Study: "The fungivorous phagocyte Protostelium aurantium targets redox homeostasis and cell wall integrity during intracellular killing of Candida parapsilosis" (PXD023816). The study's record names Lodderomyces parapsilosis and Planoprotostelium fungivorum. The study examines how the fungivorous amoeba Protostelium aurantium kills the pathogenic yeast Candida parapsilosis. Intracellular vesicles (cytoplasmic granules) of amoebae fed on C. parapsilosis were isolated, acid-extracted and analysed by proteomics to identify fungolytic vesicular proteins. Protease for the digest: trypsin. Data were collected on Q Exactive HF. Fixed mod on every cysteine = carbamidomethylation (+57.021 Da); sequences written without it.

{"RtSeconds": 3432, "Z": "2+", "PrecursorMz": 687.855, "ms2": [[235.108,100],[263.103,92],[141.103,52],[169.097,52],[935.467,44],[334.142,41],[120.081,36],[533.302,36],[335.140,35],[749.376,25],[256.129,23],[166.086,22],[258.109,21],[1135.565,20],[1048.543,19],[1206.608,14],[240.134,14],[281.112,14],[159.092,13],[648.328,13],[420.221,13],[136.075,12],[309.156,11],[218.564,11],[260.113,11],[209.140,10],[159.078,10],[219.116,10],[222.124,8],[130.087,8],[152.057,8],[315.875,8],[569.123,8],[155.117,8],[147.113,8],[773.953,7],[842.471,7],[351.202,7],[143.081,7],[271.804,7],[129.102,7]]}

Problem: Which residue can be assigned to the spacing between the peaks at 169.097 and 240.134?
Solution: Gap: 71.037 | Match: alanine (A) | Residue mass: 71.037

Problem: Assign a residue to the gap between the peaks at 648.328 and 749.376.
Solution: Spacing 101.048 -> threonine (T), residue mass 101.048.

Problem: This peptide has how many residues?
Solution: Peptide length = 13 residues.

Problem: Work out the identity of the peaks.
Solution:
420.221  y_4
533.302  y_5
648.328  y_6
749.376  y_7
935.467  y_8
1048.543  y_9
1135.565  y_10
1206.608  y_11
169.097  b_2
240.134  b_3
222.124  b_3-H2O
309.156  b_4-H2O
141.103  a_2
256.129  int PAS
159.092  immonium W

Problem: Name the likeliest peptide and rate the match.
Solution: APASLWTDITSGR (99%)

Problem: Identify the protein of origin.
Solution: Peptidase S53 domain-containing protein (PROFUN_10563, A0A2P6N6U7, Planoprotostelium fungivorum), residues 491 to 503.

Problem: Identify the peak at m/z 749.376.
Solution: The peak at m/z 749.376 is assigned to y_7, which represents the last 7 residues (TDITSGR), charge 1+.